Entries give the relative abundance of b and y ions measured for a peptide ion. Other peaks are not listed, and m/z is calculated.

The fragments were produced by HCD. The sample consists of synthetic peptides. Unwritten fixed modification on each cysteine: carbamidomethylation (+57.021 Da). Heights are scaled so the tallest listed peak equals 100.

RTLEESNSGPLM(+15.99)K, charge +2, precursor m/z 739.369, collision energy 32
(147.113,24) <y1>;(294.148,47) <y2>;(487.731,6) <b9++>;(500.283,18) <b4>;(504.285,18) <y4>;(536.257,24) <b10++>;(561.307,12) <y5>;(592.799,12) <b11++>
(629.325,18) <b5>;(648.339,6) <y6>;(666.317,6) <b12++>;(716.357,6) <b6>;(830.400,24) <b7>;(849.413,6) <y8>;(917.432,24) <b8>;(974.454,100) <b9>
(1184.591,53) <b11>;(1331.626,12) <b12>

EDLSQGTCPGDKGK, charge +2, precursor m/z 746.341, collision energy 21
(204.134,11) <y2>;(245.077,2) <b2>;(332.229,27) <y3>;(358.161,3) <b3>;(445.193,4) <b4>;(524.248,4) <y10++>;(567.764,18) <y11++>;(573.251,8) <b5>
(601.330,26) <y6>;(624.306,100) <y12++>;(630.273,3) <b6>;(681.820,13) <y13++>;(731.321,4) <b7>;(761.361,14) <y7>;(862.409,6) <y8>;(891.351,10) <b8>
(919.430,29) <y9>;(1047.489,4) <y10>;(1134.521,11) <y11>;(1160.452,21) <b11>

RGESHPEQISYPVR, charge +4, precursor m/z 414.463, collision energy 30
(175.119,26) <y1>;(186.124,19) <y3++>;(274.187,14) <y2>;(284.135,5) <b5++>;(311.171,4) <y5++>;(343.172,3) <b3>;(371.240,91) <y3>;(374.516,6) <b10+++>
(397.183,37) <b7++>;(430.204,3) <b4>;(461.212,100) <b8++>;(517.754,10) <b9++>;(534.303,26) <y4>;(561.270,6) <b10++>;(567.263,50) <b5>;(621.336,11) <y5>
(793.359,10) <b7>;(921.417,2) <b8>

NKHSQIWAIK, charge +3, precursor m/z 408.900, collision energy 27
(147.113,85) <y1>;(190.606,7) <b3++>;(234.122,6) <b4++>;(243.145,9) <b2>;(259.160,8) <y4++>;(260.197,38) <y2>;(298.151,10) <b5++>;(315.702,3) <y5++>
(331.234,48) <y3>;(354.693,9) <b6++>;(380.204,13) <b3>;(423.248,2) <y7++>;(447.733,13) <b7++>;(467.236,8) <b4>;(483.251,43) <b8++>;(491.777,22) <y8++>
(517.313,100) <y4>;(539.793,7) <b9++>;(555.825,21) <y9++>;(595.295,19) <b5>;(630.397,40) <y5>;(708.379,12) <b6>;(758.456,3) <y6>;(845.488,9) <y7>
(965.495,16) <b8>

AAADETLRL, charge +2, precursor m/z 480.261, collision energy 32
(132.102,2) <y1>;(143.081,63) <b2>;(214.119,8) <b3>;(288.203,7) <y2>;(329.146,3) <b4>;(401.287,11) <y3>;(502.335,32) <y4>;(631.377,49) <y5>
(746.404,75) <y6>;(817.441,100) <y7>;(888.479,13) <y8>

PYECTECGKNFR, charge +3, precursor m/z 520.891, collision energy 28
(175.119,2) <y1>;(261.123,15) <b2>;(311.177,2) <y5++>;(322.187,2) <y2>;(390.166,6) <b3>;(391.192,12) <y6++>;(436.230,9) <y3>;(455.714,2) <y7++>
(506.237,7) <y8++>;(550.197,3) <b4>;(564.325,2) <y4>;(586.253,35) <y9++>;(621.347,12) <y5>;(650.774,95) <y10++>;(732.306,100) <y11++>;(780.287,3) <b6>
(781.377,13) <y6>;(910.420,4) <y7>;(1011.468,5) <y8>;(1171.498,3) <y9>